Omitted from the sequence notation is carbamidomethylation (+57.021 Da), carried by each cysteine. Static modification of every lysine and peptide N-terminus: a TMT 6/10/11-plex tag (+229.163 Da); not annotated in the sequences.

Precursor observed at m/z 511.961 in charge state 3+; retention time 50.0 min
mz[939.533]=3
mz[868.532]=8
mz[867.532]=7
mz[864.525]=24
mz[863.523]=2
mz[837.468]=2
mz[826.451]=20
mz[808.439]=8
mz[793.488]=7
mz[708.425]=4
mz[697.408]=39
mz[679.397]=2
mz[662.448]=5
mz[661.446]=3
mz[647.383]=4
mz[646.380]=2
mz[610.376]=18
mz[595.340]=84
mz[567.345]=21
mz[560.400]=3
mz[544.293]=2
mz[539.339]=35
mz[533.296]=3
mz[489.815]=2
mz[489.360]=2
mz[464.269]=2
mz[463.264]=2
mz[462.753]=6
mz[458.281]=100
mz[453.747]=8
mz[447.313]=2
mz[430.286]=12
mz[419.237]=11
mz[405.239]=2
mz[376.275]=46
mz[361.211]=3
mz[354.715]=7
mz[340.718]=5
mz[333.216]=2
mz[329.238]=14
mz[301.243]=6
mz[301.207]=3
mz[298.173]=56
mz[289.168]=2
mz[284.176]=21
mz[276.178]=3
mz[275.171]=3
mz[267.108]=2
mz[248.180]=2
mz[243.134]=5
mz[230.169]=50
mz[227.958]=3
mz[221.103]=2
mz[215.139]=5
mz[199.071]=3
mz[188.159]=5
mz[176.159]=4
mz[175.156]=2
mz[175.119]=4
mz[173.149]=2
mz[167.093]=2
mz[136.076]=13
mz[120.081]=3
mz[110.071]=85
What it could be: {"VEHLESAYK": "99%"}
Modifications: only the fixed ones
Monoisotopic mass: 1532.8604 Da
Bonds covered: 8 of 8
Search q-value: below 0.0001
Species: Drosophila melanogaster
Annotation:
mz,ion
110.071,imm H
136.076,imm Y
215.139,internal-LE-CO
230.169,intact tag
243.134,internal-LE
267.108,internal-EH
289.168,b(3)-H2O^2
298.173,b(3)^2
301.243,a(1)
329.238,b(1)
354.715,b(4)^2
376.275,y(1)
419.237,b(5)^2
430.286,a(2)
453.747,b(6)-H2O^2
458.281,b(2)
462.753,b(6)^2
539.339,y(2)
567.345,a(3)
595.340,b(3)
610.376,y(3)
679.397,y(4)-H2O
697.408,y(4)
708.425,b(4)
808.439,y(5)-H2O
826.451,y(5)
837.468,b(5)
939.533,y(6)

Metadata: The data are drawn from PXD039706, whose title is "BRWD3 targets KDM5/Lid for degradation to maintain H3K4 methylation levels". Source species: Drosophila melanogaster. Digestion protease: trypsin. Data were collected with HCD fragmentation on Orbitrap Fusion.